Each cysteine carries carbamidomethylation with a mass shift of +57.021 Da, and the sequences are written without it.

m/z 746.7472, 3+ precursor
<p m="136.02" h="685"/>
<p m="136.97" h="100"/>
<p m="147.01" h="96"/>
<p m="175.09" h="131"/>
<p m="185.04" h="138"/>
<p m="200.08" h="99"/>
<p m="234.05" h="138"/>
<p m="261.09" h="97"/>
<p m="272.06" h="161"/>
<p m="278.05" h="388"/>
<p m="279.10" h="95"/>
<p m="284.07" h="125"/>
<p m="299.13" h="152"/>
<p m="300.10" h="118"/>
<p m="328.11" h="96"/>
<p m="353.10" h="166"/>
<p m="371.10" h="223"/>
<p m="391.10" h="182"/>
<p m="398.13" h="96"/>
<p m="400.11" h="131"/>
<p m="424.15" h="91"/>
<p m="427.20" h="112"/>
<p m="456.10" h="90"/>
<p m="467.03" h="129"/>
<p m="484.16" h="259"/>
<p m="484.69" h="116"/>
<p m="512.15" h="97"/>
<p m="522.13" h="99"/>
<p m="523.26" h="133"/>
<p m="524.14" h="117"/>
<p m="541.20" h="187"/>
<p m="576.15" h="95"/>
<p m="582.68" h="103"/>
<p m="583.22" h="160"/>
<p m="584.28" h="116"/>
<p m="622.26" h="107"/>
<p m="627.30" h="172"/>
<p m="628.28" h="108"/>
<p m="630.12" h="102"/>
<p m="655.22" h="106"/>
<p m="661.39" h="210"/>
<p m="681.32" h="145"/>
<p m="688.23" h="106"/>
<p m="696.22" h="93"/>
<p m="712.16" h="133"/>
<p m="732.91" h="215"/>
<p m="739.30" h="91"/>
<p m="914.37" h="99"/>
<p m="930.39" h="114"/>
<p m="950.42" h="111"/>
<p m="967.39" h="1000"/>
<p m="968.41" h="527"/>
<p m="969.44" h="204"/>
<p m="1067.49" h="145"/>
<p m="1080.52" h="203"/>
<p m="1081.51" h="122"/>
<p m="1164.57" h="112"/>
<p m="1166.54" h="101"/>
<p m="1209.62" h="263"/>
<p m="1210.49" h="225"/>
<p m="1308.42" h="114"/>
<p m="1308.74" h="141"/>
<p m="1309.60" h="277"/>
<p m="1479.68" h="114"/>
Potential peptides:
1. YNLQQIAVVELPQDNIKPR 99%
Modifications: none
Chemical formula: C100H164N28O30
Calculated mass: 2237.2168 Da
Organism: Trichodesmium erythraeum
Precursor neutral mass: 2237.220 Da
Residues the ladder does not order: Y1-N2, Q4-V8, P12-D14, N15-I16
Marked peaks: y8 (967.39); imm(Y) (136.02); y8 iso1 (968.41); b2 (278.05); y10 (1209.62); y8(2+) (484.16); y10 iso1 (1210.49); y9 (1080.52); y9(2+) (541.20); b3 (391.10); y5 (627.30); y2 (272.06); y11 (1308.74); y1 (175.09); y3 (400.11); y9 iso1 (1081.51); b8 (930.39); y8-NH3 (950.42); b2-NH3 (261.09)

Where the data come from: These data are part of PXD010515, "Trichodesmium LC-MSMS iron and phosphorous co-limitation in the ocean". Sample: Trichodesmium erythraeum IMS101. Sample details: strain: IMS101. The digestion used trypsin. Recorded on Orbitrap Fusion. The fragment scans are low resolution (about ±0.5 m/z).